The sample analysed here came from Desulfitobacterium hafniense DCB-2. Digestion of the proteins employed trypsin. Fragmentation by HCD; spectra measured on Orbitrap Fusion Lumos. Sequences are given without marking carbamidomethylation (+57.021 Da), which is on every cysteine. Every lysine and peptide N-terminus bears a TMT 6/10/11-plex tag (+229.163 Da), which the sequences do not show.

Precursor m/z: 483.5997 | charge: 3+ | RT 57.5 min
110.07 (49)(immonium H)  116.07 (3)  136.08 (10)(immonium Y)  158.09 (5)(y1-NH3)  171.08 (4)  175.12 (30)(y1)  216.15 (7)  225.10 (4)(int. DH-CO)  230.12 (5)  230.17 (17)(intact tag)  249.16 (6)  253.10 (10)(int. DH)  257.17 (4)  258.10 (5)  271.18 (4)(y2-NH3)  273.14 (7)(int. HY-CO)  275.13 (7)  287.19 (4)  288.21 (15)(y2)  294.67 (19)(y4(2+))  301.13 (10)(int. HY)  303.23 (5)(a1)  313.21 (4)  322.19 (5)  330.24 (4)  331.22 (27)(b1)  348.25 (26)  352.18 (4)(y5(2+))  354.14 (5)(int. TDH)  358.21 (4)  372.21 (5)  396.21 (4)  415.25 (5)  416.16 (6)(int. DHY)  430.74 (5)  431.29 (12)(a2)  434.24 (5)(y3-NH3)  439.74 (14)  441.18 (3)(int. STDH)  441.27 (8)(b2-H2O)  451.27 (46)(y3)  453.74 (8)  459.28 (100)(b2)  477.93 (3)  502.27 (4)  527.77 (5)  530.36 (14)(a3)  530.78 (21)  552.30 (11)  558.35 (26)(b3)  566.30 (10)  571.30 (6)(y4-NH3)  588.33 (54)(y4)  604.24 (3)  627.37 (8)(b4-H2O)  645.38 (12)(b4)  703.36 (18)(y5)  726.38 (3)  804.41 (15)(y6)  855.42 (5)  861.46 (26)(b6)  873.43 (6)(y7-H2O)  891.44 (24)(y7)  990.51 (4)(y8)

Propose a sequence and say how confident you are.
{"TQVSTDHYLR": 0.99}

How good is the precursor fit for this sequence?
Theoretical m/z 483.5947; mass error +10.4 ppm.

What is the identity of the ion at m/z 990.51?
What appears at m/z 990.51 is y8, namely the last 8 residues (VSTDHYLR), charge 1+.

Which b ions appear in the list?
b1, b2, b3, b4 and b6.

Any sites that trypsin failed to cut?
There are none.